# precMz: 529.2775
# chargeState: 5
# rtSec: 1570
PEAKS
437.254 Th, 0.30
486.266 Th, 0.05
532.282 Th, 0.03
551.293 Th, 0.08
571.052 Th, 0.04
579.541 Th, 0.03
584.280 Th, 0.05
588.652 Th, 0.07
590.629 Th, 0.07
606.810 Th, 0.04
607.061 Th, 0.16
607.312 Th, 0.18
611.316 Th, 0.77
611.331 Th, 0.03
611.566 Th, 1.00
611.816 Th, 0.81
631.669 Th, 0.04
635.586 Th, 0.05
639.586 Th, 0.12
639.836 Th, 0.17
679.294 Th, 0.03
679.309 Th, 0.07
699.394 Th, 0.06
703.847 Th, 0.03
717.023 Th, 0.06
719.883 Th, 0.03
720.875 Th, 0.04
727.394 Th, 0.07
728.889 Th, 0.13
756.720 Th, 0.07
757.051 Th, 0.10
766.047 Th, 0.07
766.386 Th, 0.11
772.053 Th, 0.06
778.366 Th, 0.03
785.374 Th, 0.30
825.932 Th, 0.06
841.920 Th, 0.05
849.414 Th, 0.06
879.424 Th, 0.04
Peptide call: SLYRTEELGHPRSQDYRLFFK 90%
Modified residues: none | Molecular formula: C120H180N34O34 | Backbone bonds with an ion: 5 of 20 | From protein: Inorganic pyrophosphatase 2, mitochondrial (Ppa2, Q91VM9) | Measured neutral mass: 2641.351 Da | Residues the ladder does not order: S1-E6, G9-H10, P11-D15, Y16-K21
Annotation: y(6)^2 (437.254), y(11)^3 (486.266), y(14)^3 (588.652), b(15)^3 (590.629), y(15)^3 (631.669), y(11)-H2O^2 (719.883), y(11)^2 (728.889), y(13)^2 (825.932), b(7) (879.424)

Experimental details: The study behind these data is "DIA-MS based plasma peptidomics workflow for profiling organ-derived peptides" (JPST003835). Organism: Mus musculus. Sample conditions: material: liver; extract: endogenous peptide extract. The analysis was done without digesting the sample with a protease. Acquired on timsTOF HT.